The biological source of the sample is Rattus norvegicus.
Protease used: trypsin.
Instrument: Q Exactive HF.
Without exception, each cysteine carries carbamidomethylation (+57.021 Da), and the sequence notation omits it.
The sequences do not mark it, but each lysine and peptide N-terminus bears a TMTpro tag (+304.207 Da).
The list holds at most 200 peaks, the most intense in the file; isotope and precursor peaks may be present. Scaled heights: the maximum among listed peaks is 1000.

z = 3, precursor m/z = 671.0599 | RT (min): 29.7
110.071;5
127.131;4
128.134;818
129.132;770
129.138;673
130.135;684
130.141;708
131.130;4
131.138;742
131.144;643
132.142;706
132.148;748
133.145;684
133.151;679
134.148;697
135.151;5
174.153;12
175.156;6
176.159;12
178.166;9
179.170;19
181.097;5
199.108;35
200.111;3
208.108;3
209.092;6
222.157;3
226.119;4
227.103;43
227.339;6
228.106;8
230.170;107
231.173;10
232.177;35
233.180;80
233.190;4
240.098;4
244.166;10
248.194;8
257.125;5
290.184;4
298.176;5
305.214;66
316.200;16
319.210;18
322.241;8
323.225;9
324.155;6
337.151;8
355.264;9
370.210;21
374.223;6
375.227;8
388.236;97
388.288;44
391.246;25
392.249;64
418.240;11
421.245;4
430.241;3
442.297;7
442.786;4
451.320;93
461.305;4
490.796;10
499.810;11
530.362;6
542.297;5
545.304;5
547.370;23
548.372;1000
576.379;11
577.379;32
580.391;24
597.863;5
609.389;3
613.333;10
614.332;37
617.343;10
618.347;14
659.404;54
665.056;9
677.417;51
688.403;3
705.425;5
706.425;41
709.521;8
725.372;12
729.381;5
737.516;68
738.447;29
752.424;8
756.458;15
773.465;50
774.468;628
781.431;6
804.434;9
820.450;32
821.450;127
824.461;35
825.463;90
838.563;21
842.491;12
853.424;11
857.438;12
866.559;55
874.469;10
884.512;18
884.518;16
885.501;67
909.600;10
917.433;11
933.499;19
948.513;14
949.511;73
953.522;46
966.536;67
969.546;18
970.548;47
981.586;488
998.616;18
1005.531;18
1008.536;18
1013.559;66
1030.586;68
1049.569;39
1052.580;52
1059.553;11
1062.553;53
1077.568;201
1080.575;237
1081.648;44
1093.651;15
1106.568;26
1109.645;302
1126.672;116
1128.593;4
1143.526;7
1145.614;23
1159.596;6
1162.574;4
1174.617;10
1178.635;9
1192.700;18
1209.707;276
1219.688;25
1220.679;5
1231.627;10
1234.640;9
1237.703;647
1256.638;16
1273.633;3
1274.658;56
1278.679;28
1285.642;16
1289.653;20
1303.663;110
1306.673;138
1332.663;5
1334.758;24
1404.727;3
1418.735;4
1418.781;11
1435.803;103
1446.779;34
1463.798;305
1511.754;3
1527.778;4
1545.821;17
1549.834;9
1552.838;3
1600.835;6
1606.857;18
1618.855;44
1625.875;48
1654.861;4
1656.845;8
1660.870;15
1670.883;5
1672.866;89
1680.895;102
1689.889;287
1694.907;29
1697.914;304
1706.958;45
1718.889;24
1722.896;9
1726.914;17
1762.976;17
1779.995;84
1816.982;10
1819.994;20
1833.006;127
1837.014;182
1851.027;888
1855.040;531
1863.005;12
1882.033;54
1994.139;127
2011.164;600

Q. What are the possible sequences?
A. KEDQQPEPK
Estimated confidence: 0.99
Other contenders: none found

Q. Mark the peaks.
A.
| m/z | ion |
|---|---|
| 548.372 | y2+ |
| 128.134 | reporter ion |
| 129.132 | reporter ion |
| 132.148 | reporter ion |
| 131.138 | reporter ion |
| 130.141 | reporter ion |
| 132.142 | reporter ion |
| 134.148 | reporter ion |
| 130.135 | reporter ion |
| 133.145 | reporter ion |
| 133.151 | reporter ion |
| 129.138 | reporter ion |
| 1237.703 | b5+ |
| 131.144 | reporter ion |
| 774.468 | y4+ |
| 2011.164 | precursor+ |
| 981.586 | b3+ |
| 1463.798 | b7+ |
| 1109.645 | b4+ |
| 1209.707 | a5+ |
| 1435.803 | a7+ |
| 451.320 | y1+ |
| 1030.586 | y6+ |
| 737.516 | b1+ |
| 885.501 | y5-NH3+ |
| 1013.559 | y6-NH3+ |
| 305.214 | whole tag |
| 1274.658 | y8+ |
| 866.559 | b2+ |
| 659.404 | y3-H2O+ |
| 677.417 | y3+ |
| 1081.648 | a4+ |
| 1446.779 | b7-NH3+ |
| 1219.688 | b5-H2O+ |
| 1334.758 | b6+ |
| 1145.614 | y7+ |
| 838.563 | a2+ |
| 884.518 | y5-H2O+ |
| 1256.638 | y8-H2O+ |
| 756.458 | y4-H2O+ |
| 665.056 | precursor-H2O+++ |
| 709.521 | a1+ |
| 324.155 | int(PEP) |
| 530.362 | y2-H2O+ |
| 135.151 | reporter ion |
| 127.131 | reporter ion |
| 1128.593 | y7-NH3+ |

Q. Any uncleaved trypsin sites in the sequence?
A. The enzyme failed to cut after K1, giving a count of 1.

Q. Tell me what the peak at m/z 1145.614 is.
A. m/z 1145.614 is labelled y7+, which refers to the last 7 residues (DQQPEPK), charge 1+.

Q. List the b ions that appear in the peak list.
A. b1, b2, b3, b4, b5, b6 and b7.

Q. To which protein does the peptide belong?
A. Small ArfGAP 1 (Smap1, A0ABK0L9X6), residues 298 to 306.